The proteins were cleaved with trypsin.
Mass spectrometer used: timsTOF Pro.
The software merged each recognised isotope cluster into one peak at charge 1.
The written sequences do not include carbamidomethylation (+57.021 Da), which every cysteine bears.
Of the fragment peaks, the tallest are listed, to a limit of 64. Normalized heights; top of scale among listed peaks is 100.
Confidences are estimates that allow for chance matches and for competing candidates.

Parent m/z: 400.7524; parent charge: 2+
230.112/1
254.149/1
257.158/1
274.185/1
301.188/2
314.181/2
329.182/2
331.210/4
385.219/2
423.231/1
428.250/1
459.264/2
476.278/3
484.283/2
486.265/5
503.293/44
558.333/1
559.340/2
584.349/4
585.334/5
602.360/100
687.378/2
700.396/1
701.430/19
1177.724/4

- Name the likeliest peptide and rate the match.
  VVVTAGVR [confident]

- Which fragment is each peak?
  230.11 → int TAG
257.16 → y2-NH3
274.19 → y2
314.18 → y3-NH3
329.18 → int VTAG
331.21 → y3
385.22 → y4-NH3
486.27 → y5-NH3
503.29 → y5
584.35 → y6-H2O
585.33 → y6-NH3
602.36 → y6
701.43 → y7

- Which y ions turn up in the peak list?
  y2, y3, y5, y6 and y7.

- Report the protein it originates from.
  L-lactate dehydrogenase B chain (Ldhb, P16125), residues 93 to 100.